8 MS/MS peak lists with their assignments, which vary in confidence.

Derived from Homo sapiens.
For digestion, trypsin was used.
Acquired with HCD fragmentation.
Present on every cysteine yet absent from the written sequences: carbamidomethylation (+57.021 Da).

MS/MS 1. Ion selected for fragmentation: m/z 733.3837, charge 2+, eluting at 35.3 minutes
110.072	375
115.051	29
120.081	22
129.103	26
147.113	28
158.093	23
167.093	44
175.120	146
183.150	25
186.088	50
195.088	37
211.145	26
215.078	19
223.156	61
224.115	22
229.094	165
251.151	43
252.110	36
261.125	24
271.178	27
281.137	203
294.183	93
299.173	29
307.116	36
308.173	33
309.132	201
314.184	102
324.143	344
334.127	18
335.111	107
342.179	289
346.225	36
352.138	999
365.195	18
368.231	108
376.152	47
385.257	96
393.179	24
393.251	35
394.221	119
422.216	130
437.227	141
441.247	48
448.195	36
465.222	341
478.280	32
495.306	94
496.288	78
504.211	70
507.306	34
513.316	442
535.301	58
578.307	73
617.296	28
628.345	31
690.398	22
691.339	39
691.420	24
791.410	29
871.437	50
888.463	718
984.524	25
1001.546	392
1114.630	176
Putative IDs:
* [Carbamyl]-GGGHILPYDQPLR 99%
Assignments: 110.072 is immonium H, 115.051 is internal GG, 158.093 is y1-NH3+, 167.093 is internal GH-CO, 175.120 is y1+, 183.150 is internal LP-CO, 195.088 is internal GH, 211.145 is internal LP, 215.078 is b3+, 223.156 is internal HI-CO, 251.151 is internal HI, 252.110 is internal GGH, 261.125 is internal PY, 271.178 is y2-NH3+, 308.173 is internal GHI, 324.143 is a4+, 334.127 is b4-H2O+, 352.138 is b4+, 365.195 is internal GGHI, 368.231 is y3-NH3+, 376.152 is internal PYD, 385.257 is y3+, 437.227 is a5+, 465.222 is b5+, 495.306 is y4-H2O+, 496.288 is y4-NH3+, 504.211 is internal PYDQ, 513.316 is y4+, 578.307 is b6+, 628.345 is y5+, 791.410 is y6+, 871.437 is y7-NH3+, 888.463 is y7+, 984.524 is y8-NH3+, 1001.546 is y8+, 1114.630 is y9+

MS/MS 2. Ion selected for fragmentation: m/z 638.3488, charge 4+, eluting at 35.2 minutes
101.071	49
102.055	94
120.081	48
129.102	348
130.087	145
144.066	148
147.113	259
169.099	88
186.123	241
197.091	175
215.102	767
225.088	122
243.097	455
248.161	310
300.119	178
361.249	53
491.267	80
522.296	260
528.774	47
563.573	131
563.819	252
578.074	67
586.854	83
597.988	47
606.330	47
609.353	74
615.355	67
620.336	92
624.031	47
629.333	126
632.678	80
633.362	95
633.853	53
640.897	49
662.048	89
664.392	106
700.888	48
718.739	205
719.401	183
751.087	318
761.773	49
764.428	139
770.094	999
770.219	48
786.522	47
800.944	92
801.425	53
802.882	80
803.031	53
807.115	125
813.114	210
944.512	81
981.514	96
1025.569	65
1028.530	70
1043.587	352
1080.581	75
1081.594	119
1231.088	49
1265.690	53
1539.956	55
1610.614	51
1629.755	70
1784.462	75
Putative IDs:
* [Acetyl]-AEGPGLNRTGVEVGKPTHFTVLTK 90%
Assignments: 102.055 is immonium E, 120.081 is immonium F, 129.102 is y1-H2O+, 130.087 is y1-NH3+, 147.113 is y1+, 186.123 is internal GK, 215.102 is a2+, 225.088 is b2-H2O+, 243.097 is b2+, 248.161 is y2+, 300.119 is b3+, 361.249 is y3+, 522.296 is y9++, 563.573 is y21++++, 563.819 is y21++++ iso1, 624.031 is y17+++, 633.853 is parent-H2O++++, 662.048 is y18+++, 664.392 is y12++, 718.739 is y20+++, 751.087 is y21+++, 770.094 is y22+++, 813.114 is y23+++, 1025.569 is y9-H2O+, 1043.587 is y9+

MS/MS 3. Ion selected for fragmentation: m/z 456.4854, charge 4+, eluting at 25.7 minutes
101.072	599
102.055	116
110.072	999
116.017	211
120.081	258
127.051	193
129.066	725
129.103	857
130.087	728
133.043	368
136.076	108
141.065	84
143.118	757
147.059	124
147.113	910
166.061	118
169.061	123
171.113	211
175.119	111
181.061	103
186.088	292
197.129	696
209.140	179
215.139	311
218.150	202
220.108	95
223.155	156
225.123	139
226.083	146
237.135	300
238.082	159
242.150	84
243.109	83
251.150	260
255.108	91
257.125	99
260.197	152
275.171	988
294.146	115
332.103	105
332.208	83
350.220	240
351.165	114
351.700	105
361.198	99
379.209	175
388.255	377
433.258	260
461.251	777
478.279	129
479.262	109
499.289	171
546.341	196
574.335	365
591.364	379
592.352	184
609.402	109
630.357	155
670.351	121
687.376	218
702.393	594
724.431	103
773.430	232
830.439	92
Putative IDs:
* EIVHLQAGQCGNQIGAK 50%
* EIVHIQAGQCGNQIGAK 50%
Leucine and isoleucine cannot be told apart here.
Assignments, taking the likeliest candidate: 101.072 is immonium Q, 102.055 is a1+, 110.072 is immonium H, 129.066 is internal AG, 129.103 is y1-H2O+, 130.087 is y1-NH3+, 133.043 is immonium C(cam), 143.118 is internal IG-CO, 147.113 is y1+, 171.113 is internal IG, 186.088 is internal GQ, 209.140 is internal VH-CO, 215.139 is a2+, 218.150 is y2+, 223.155 is internal HL-CO, 225.123 is b2-H2O+, 237.135 is internal VH, 242.150 is internal LQ, 243.109 is internal NQ, 251.150 is internal HL, 257.125 is internal QAG, 275.171 is y3+, 332.103 is internal CGN, 350.220 is internal IVH, 351.700 is b6-H2O++, 379.209 is internal HLQ, 388.255 is y4+, 461.251 is b4-H2O+, 478.279 is internal VHLQ, 479.262 is b4+, 499.289 is y5-NH3+, 574.335 is b5-H2O+, 592.352 is b5+, 630.357 is y6+, 670.351 is y7-NH3+, 687.376 is y7+, 702.393 is b6-H2O+, 773.430 is b7-H2O+

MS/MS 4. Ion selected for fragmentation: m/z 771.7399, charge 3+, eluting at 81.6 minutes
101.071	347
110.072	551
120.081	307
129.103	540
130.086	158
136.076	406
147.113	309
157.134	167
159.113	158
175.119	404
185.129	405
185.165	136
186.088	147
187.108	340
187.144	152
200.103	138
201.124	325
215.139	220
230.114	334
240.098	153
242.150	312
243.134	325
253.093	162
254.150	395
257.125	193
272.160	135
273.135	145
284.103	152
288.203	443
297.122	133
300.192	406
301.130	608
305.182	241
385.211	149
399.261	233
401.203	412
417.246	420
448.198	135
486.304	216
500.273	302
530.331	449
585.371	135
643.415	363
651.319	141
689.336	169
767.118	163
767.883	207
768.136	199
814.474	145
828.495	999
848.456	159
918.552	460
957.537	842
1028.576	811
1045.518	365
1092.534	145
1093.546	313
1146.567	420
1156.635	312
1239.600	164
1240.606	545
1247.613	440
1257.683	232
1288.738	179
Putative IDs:
* ASLEVTQQQATQAEGQLLELR 99%
Assignments: 101.071 is immonium Q, 175.119 is y1+, 254.150 is b3-H2O+, 272.160 is b3+, 288.203 is y2+, 401.203 is b4+, 417.246 is y3+, 500.273 is b5+, 530.331 is y4+, 643.415 is y5+, 828.495 is y7+, 957.537 is y8+, 1028.576 is y9+, 1156.635 is y10+, 1257.683 is y11+

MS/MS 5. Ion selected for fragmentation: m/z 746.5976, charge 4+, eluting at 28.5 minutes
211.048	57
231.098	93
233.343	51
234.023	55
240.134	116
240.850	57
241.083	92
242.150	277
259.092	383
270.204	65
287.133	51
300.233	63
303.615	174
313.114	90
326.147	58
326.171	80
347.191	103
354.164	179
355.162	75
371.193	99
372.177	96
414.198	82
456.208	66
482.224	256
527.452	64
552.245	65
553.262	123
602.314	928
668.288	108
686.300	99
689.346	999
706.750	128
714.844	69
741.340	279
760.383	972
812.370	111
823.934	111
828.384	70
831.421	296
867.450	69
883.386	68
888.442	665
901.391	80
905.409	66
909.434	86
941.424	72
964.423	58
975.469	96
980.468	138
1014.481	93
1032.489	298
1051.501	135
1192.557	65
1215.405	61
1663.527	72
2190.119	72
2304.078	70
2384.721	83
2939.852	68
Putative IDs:
* EELQAN[Deamidated]GSAPAADKEEPAAAGSGAASPSAAEK 90%
Assignments: 231.098 is a2+, 240.134 is internal APA, 241.083 is b2-H2O+, 242.150 is internal LQ, 259.092 is b2+, 287.133 is internal AAGS, 347.191 is y3+, 354.164 is b3-H2O+, 355.162 is internal PAAD, 371.193 is internal ELQ, 372.177 is b3+, 456.208 is internal PSAAE, 482.224 is b4-H2O+, 553.262 is b5-H2O+, 602.314 is y6+, 668.288 is b6-H2O+, 686.300 is b6+, 689.346 is y7+, 760.383 is y8+, 831.421 is y9+, 883.386 is b9-H2O+, 888.442 is y10+, 901.391 is b9+, 905.409 is b18++, 975.469 is y11+, 1014.481 is y12-H2O+, 1032.489 is y12+

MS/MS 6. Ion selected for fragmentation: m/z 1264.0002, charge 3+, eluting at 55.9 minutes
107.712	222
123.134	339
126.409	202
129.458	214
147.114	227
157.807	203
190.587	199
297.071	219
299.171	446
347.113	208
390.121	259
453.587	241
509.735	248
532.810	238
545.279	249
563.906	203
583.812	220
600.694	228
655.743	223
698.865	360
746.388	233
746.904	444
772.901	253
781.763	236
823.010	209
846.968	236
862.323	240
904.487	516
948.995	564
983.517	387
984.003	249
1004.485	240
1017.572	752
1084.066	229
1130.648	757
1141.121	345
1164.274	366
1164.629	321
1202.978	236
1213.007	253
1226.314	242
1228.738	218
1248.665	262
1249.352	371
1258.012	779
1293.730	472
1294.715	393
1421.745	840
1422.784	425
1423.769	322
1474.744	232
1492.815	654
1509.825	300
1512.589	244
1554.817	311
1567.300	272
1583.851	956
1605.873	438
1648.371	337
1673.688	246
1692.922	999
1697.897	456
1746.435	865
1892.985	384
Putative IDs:
* IANPVEGSSGRQVTITGSAASISLAQ[Deamidated]YLINARLSSEK 55%
* IANPVEGSSGRQ[Deamidated]VTITGSAASISLAQYLINARLSSEK 35%
Positional isomers that this scan does not fully resolve.
Assignments, taking the likeliest candidate: 147.114 is y1+, 299.171 is b3+, 698.865 is b14++, 746.388 is b15-H2O++, 746.904 is b15-NH3++, 904.487 is y8+, 948.995 is b20++, 983.517 is b21-H2O++, 984.003 is b21-NH3++, 1017.572 is y9+, 1084.066 is b23-NH3++, 1130.648 is y10+, 1141.121 is y22++, 1164.629 is y34+++, 1226.314 is y36+++, 1258.012 is parent-H2O+++, 1293.730 is y11+, 1422.784 is y12+, 1492.815 is b15-NH3+, 1509.825 is b15+, 1583.851 is y31++, 1605.873 is b32-NH3++, 1648.371 is y32++, 1697.897 is y33++, 1746.435 is y34++

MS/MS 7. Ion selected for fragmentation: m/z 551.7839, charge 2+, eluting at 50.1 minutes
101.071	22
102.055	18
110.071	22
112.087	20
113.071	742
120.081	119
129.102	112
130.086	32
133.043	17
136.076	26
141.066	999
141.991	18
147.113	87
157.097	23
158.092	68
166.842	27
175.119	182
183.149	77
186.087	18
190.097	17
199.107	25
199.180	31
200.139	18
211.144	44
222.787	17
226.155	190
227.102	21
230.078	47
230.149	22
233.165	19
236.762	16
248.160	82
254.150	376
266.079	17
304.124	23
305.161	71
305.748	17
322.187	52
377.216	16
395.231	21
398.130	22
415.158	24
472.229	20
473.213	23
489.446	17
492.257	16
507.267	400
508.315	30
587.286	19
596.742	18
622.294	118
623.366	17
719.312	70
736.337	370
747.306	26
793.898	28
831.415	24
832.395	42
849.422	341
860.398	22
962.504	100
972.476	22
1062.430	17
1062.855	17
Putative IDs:
* [Carbamyl]-PLLNDGQFR 99%
Assignments: 101.071 is immonium Q, 112.087 is immonium R-NH3, 113.071 is a1+, 120.081 is immonium F, 141.066 is b1+, 158.092 is y1-NH3+, 175.119 is y1+, 186.087 is internal GQ, 226.155 is a2+, 230.078 is internal ND, 254.150 is b2+, 305.161 is y2-NH3+, 322.187 is y2+, 415.158 is internal NDGQ, 507.267 is y4+, 622.294 is y5+, 719.312 is y6-NH3+, 736.337 is y6+, 831.415 is y7-H2O+, 832.395 is y7-NH3+, 849.422 is y7+, 962.504 is y8+

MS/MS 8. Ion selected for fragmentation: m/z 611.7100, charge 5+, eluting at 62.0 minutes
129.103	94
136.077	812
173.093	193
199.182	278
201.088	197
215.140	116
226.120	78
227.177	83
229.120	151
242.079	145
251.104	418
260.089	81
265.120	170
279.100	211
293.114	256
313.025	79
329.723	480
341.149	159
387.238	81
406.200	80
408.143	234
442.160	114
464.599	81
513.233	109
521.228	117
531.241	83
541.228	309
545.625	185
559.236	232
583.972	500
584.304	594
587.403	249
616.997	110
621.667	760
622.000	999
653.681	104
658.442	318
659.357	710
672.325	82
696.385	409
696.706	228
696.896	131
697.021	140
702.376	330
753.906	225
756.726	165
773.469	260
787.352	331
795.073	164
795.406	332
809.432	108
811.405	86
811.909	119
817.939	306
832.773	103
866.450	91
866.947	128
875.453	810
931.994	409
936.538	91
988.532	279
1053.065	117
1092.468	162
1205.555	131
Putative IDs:
* AEDGSVIDYELIDQDARDLYDAGVKRK 99%
Assignments: 129.103 is y1-H2O+, 136.077 is immonium Y, 173.093 is a2+, 199.182 is internal LI-CO, 201.088 is b2+, 227.177 is internal LI, 229.120 is internal ID, 242.079 is internal DGS-H2O, 251.104 is internal DY-CO, 260.089 is internal DGS, 265.120 is internal YE-CO, 279.100 is internal DY, 293.114 is internal YE, 329.723 is y6++, 387.238 is y7++, 406.200 is internal YEL, 408.143 is internal DYE, 442.160 is b5-H2O+, 464.599 is y12+++, 521.228 is internal IDYE, 531.241 is a6+, 541.228 is b6-H2O+, 545.625 is y14+++, 559.236 is b6+, 583.972 is y15+++, 584.304 is y15+++ iso1, 587.403 is y5+, 621.667 is y16+++, 622.000 is y16+++ iso1, 658.442 is y6+, 659.357 is y17+++, 672.325 is b7+, 702.376 is y18+++, 753.906 is y13++, 756.726 is y19+++, 773.469 is y7+, 787.352 is b8+, 795.073 is y20+++, 795.406 is y20+++ iso1, 809.432 is y14-NH3++, 817.939 is y14++, 832.773 is y21+++, 866.450 is y15-H2O++, 866.947 is y15-NH3++, 875.453 is y15++, 931.994 is y16++, 936.538 is y8+, 988.532 is y17++, 1053.065 is y18++